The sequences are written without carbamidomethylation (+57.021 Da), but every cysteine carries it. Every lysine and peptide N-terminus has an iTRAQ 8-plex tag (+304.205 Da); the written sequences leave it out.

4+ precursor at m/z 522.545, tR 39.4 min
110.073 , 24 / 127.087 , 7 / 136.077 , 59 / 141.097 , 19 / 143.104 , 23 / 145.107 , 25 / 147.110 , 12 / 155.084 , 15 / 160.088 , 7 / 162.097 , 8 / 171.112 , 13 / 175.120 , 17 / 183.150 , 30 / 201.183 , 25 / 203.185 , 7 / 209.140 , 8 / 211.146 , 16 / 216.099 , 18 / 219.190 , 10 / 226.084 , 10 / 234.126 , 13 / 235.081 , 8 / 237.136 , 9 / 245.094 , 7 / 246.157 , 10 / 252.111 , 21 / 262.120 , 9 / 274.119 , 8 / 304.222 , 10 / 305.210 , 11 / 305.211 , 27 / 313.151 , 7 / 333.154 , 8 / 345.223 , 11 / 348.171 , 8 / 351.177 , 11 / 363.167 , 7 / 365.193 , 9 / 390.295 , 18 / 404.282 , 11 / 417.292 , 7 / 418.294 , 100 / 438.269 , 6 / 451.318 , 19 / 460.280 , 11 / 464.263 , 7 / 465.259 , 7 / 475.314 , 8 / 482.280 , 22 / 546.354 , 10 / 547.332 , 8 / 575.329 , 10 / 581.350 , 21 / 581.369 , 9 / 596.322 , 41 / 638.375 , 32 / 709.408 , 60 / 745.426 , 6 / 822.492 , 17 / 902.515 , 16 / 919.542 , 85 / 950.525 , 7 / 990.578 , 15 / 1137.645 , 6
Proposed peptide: LYGPTNFAPIINHVAR
Certainty: confident, 99%
Molecular formula: C90[13C]7H151N26[15N]O24
Explained intensity: 65%
Species: Mus musculus
Peak annotations: y1 at 175.12, y2 at 246.16, y3 at 345.22, y4 at 482.28, y5 at 596.32, y6 at 709.41, y7 at 822.49, y8 at 919.54, y8^2 at 460.28, y9 at 990.58, y10 at 1137.65, b1 at 418.29, b2 at 581.37, b3 at 638.38, b6 at 950.53, y4-NH3 at 465.26, y8-NH3 at 902.52, a1 at 390.30, int(VA) at 171.11, int(TN) at 216.10, int(NH) at 252.11, int(NF) at 262.12, int(PTN) at 313.15, int(NFA) at 333.15, int(NHV) at 351.18, int(TNF) at 363.17, int(INH) at 365.19, int(PIIN) at 438.27, int(INHV) at 464.26, int(PIINH) at 575.33, immonium H at 110.07, immonium Y at 136.08, cleaved tag at 305.21

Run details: Organism of origin: Mus musculus. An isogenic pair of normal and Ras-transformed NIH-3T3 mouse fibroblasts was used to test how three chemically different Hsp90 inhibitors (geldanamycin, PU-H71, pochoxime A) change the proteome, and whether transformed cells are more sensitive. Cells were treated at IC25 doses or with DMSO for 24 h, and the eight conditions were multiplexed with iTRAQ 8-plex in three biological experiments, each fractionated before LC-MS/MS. Sample conditions: material: cultured fibroblast cells; time: 24 h treatment; medium: DMEM with 10% fetal bovine serum; mixed in run: normal NIH-3T3 and Ras-transformed NIH-3T3 cells treated with vehicle (DMSO), geldanamycin, PU-H71 or pochoxime A. Cleaved with trypsin. Acquisition was done on TripleTOF 5600.